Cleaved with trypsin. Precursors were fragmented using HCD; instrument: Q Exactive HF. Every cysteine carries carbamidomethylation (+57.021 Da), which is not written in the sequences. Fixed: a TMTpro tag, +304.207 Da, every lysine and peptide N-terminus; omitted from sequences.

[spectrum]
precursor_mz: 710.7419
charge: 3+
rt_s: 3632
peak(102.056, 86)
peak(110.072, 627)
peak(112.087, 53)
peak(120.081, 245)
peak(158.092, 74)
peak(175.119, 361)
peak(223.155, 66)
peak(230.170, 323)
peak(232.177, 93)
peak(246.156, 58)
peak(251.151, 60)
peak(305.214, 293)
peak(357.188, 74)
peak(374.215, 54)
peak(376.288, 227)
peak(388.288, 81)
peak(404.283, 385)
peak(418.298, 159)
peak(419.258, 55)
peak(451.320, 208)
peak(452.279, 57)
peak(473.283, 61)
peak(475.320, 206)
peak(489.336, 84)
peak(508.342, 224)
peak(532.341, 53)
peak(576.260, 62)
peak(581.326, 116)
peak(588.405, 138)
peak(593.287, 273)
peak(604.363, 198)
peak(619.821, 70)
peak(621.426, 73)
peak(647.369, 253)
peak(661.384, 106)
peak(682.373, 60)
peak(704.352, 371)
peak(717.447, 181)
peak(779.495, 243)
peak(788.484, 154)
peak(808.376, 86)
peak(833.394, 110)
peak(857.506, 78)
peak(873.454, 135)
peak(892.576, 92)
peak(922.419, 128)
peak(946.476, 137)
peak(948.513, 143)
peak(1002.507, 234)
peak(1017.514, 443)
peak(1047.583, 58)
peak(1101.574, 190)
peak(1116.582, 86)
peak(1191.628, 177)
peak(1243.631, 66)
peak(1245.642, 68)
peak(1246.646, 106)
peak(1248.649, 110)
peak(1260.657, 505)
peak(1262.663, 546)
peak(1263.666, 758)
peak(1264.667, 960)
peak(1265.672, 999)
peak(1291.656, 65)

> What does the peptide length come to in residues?
Its length is 15 residues.

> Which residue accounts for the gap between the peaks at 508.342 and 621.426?
Observed difference: 113.084. Matching residue: leucine or isoleucine (L/I). Residue mass: 113.084.

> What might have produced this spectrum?
IADGPDEVHLGTIGK
Assignment confidence: 99%

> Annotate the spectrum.
102.056 imm(E) | 110.072 imm(H) | 305.214 intact tag | 418.298 b1 | 451.320 y1 | 489.336 b2 | 508.342 y2 | 604.363 b3 | 619.821 b9^2+ | 621.426 y3 | 661.384 b4 | 779.495 y5 | 892.576 y6 | 1002.507 b7 | 1101.574 b8
Another precursor seems to contribute: VALEACVQAR (2+), giving 175.119 y1 | 246.156 y2 | 374.215 y3 | 473.283 y4 | 475.320 b2 | 588.405 b3 | 704.352 y6 | 717.447 b4 | 788.484 b5 | 833.394 y7 | 946.476 y8 | 948.513 b6 | 1017.514 y9 | 1047.583 b7